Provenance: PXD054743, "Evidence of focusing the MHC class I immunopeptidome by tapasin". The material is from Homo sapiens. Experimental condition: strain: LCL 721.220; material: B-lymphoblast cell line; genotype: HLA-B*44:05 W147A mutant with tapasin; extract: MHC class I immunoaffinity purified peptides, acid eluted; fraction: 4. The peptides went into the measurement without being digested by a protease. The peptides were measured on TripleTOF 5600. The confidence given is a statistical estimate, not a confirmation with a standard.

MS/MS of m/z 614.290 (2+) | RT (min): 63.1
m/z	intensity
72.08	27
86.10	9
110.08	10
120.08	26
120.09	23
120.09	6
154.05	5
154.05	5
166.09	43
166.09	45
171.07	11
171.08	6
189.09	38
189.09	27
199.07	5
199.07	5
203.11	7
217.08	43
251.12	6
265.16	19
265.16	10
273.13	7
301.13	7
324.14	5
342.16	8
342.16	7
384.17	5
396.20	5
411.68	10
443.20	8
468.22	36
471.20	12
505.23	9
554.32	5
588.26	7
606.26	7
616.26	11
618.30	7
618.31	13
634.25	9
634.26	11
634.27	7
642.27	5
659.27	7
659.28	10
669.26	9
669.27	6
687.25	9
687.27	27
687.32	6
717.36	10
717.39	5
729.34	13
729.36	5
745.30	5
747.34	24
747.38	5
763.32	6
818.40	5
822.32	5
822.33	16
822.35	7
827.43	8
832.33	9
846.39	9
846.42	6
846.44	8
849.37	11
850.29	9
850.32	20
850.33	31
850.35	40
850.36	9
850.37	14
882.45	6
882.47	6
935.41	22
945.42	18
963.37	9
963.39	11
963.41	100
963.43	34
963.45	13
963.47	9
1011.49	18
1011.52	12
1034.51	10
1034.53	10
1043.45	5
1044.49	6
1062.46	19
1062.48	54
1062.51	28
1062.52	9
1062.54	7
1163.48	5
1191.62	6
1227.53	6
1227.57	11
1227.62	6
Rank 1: SEEGFHYLVF
ID confidence: confident
Alternative assignments: none in contention
Modified residues: none
Chemical formula: C59H78N12O17
Monoisotopic mass: 1226.5608 Da
Matched intensity: 38%
Cleavages seen: 6 of 9
Observed mass: 1226.565 Da
Order not shown by the fragments: S1-E2, G4-H6
Annotated peaks: imm. F 120.08, y1 166.09, a2 189.09, b2-H2O 199.07, b2 217.08, y2 265.16, internal GFH 342.16, internal EGFH 471.20, a6 659.28, b6-H2O 669.26, b6 687.27, a7 822.33, b7-H2O 832.33, b7 850.33, y7 882.45, a8 935.41, b8-H2O 945.42, b8 963.41, y8 1011.49, b9 1062.48, prec 1227.57